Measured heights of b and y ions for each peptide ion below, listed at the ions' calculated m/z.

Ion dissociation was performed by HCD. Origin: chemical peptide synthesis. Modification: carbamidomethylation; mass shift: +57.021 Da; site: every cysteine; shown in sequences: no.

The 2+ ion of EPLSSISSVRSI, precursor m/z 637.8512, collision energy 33
132.102 1 y1
219.134 3 y2
227.103 6 b2
324.687 1 y6++
340.187 2 b3
375.235 12 y3
427.219 2 b4
474.303 8 y4
514.251 1 b5
561.336 24 y5
573.330 5 y11++
627.335 1 b6
648.367 100 y6
761.452 40 y7
848.484 48 y8
935.516 54 y9
1048.600 16 y10
1145.652 1 y11

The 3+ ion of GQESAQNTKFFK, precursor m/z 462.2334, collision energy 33
147.113 90 y1
186.087 100 b2
285.176 2 y4++
294.181 74 y2
315.130 7 b3
335.700 4 y5++
392.721 8 y6++
441.250 81 y3
456.751 23 y7++
492.269 46 y8++
535.785 46 y9++
569.345 36 y4
600.306 12 y10++
670.392 41 y5
784.435 71 y6
912.494 24 y7
983.531 12 y8
1070.563 3 y9

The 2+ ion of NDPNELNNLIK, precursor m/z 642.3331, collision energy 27
147.113 6 y1
230.077 11 b2
260.197 4 y2
327.130 2 b3
373.281 1 y3
441.173 1 b4
479.272 1 y8++
487.324 2 y4
527.798 100 y9++
570.215 2 b5
585.312 4 y10++
601.367 7 y5
683.299 1 b6
714.451 11 y6
797.342 1 b7
843.493 9 y7
911.385 1 b8
957.536 10 y8
1024.469 1 b9
1054.589 29 y9
1137.553 1 b10
1169.616 1 y10

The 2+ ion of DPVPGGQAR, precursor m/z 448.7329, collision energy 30
175.119 4 y1
213.087 20 b2
293.159 26 y6++
312.155 10 b3
431.236 2 y4
488.258 5 y5
585.310 100 y6
684.379 4 y7

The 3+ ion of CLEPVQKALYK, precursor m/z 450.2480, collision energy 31
147.113 34 y1
274.122 31 b2
310.176 32 y2
311.700 4 y5++
375.729 4 y6++
403.165 31 b3
423.260 14 y3
425.263 9 y7++
428.223 1 b7++
463.742 4 b8++
473.790 100 y8++
494.297 31 y4
500.217 12 b4
538.311 8 y9++
594.853 6 y10++
599.286 6 b5
622.392 25 y5
727.344 2 b6
750.451 23 y6
849.519 10 y7
855.439 1 b7
926.476 2 b8
946.572 10 y8
1039.560 1 b9

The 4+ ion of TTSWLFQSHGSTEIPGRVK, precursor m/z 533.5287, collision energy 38
147.113 7 y1
203.103 11 b2
246.181 1 y2
278.682 22 y5++
402.282 1 y3
459.304 13 y4
556.357 100 y5
590.825 7 y11++
634.341 5 y12++
669.441 7 y6
698.371 5 y13++
771.905 5 y14++
798.483 3 y7
899.531 4 y8
986.563 4 y9
1043.584 13 y10
1180.643 3 y11
1267.675 3 y12

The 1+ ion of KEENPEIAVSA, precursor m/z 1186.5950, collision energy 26
501.230 4 b4
686.372 20 y7
727.326 15 b6
840.410 61 b7
911.447 46 b8
1010.515 100 b9
1097.547 19 b10

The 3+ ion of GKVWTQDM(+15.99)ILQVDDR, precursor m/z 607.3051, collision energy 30
175.119 36 y1
186.124 25 b2
285.192 5 b3
290.146 44 y2
405.173 24 y3
408.206 3 b7++
471.271 15 b4
481.724 16 b8++
504.241 46 y4
632.300 100 y5
675.322 4 y11++
745.384 76 y6
815.405 17 b7
858.468 16 y7
962.440 26 b8
1075.524 26 b9
1120.530 4 y9
1188.608 3 b10

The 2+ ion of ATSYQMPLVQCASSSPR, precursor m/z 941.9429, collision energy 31
175.119 4 y1
272.172 6 y2
423.187 3 b4
446.236 2 y4
551.246 5 b5
601.303 6 y11++
604.305 6 y6
666.824 3 y12++
764.336 10 y7
892.394 19 y8
991.463 12 y9
1104.547 6 y10
1201.599 100 y11
1332.640 24 y12
1460.698 8 y13

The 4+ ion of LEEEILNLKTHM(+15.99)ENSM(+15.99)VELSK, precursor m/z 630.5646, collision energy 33
147.113 34 y1
234.145 50 y2
243.134 100 b2
347.229 31 y3
372.177 33 b3
405.207 5 y7++
476.271 19 y4
501.219 19 b4
575.340 12 y5
614.303 11 b5
635.985 10 y16+++
660.862 7 b11++
673.680 11 y17+++
722.375 7 y6
734.379 6 b12++
759.708 18 y19+++
783.369 22 y13++
809.407 15 y7
839.911 25 y14++
841.430 7 b7
896.932 43 y15++
923.450 13 y8
953.474 31 y16++
1052.493 11 y9

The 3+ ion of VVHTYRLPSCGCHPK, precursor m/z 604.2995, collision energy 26
147.113 17 y1
244.166 32 y2
336.203 35 b3
687.824 36 y11++
738.348 100 y12++
784.366 24 b13++
806.877 87 y13++